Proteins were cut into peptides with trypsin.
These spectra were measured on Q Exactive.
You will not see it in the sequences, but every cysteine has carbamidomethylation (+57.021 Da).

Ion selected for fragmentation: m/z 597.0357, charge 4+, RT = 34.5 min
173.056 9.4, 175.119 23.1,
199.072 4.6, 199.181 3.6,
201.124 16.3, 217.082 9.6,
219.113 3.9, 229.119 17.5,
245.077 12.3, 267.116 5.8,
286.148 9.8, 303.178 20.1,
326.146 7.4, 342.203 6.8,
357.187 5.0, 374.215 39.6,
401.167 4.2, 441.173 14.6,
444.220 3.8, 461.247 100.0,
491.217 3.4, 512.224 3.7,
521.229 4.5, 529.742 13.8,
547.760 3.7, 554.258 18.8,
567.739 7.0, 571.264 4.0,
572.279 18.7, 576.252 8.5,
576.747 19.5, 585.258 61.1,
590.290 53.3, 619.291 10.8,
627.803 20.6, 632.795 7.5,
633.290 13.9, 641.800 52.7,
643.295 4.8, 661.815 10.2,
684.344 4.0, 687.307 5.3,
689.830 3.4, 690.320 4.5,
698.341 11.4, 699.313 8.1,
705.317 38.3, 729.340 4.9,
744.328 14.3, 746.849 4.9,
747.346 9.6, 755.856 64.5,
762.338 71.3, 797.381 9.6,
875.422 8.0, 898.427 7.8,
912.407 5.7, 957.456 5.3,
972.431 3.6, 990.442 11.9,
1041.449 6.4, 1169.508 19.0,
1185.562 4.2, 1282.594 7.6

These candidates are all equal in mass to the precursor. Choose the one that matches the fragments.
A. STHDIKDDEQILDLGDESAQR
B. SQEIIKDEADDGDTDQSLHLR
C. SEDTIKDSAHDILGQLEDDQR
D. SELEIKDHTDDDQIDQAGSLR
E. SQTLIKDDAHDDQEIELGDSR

The answer is A. Matching b and y ions: 23 for A, 3 for B, 5 for C, 3 for D and 2 for E.

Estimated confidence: 0.99
Marked peaks:
* 175.119 = y1
* 303.178 = y2
* 374.215 = y3
* 461.247 = y4
* 590.290 = y5
* 705.317 = y6
* 762.338 = y7
* 875.422 = y8
* 990.442 = y9
* 326.146 = b3
* 441.173 = b4
* 554.258 = b5
* 797.381 = b7
* 912.407 = b8
* 1041.449 = b9
* 521.229 = b9^2
* 1169.508 = b10
* 585.258 = b10^2
* 1282.594 = b11
* 641.800 = b11^2
* 698.341 = b12^2
* 755.856 = b13^2
* 898.427 = b16^2
* 286.148 = y2-NH3
* 357.187 = y3-NH3
* 444.220 = y4-NH3
* 572.279 = y5-H2O
* 744.328 = y7-H2O
* 972.431 = y9-H2O
* 512.224 = b9-H2O^2
* 576.252 = b10-H2O^2
* 576.747 = b10-NH3^2
* 632.795 = b11-H2O^2
* 633.290 = b11-NH3^2
* 689.830 = b12-NH3^2
* 746.849 = b13-H2O^2
* 747.346 = b13-NH3^2
* 173.056 = GD internal
* 199.072 = ES-H2O internal
* 201.124 = DI-CO internal
* 217.082 = ES internal
* 229.119 = DI internal
* 245.077 = DE internal
* 342.203 = ILD internal
* 401.167 = DLGD internal